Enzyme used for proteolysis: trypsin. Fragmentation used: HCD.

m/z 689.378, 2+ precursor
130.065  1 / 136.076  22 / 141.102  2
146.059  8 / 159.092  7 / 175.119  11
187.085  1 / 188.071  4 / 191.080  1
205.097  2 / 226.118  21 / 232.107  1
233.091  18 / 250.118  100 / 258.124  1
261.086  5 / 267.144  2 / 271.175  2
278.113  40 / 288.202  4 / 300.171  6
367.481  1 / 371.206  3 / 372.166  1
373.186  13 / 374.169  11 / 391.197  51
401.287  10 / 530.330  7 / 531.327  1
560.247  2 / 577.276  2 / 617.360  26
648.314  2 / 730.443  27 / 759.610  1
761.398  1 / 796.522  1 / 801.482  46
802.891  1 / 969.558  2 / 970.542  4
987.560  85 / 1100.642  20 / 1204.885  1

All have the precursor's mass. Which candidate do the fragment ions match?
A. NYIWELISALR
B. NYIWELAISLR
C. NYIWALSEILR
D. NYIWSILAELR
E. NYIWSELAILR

Candidate C: NYIWALSEILR. The counts of b and y ions that match are 8 for A, 8 for B, 14 for C, 8 for D and 9 for E.

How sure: 99%
What each peak is:
136.076: immonium Y
159.092: immonium W
175.119: y1
250.118: a2
258.124: WA internal
261.086: b2-NH3
271.175: y2-NH3
278.113: b2
288.202: y2
300.171: IW internal
371.206: IWA internal
373.186: b3-H2O
374.169: b3-NH3
391.197: b3
401.287: y3
530.330: y4
560.247: b4-NH3
577.276: b4
617.360: y5
648.314: b5
730.443: y6
761.398: b6
801.482: y7
969.558: y8-H2O
970.542: y8-NH3
987.560: y8
1100.642: y9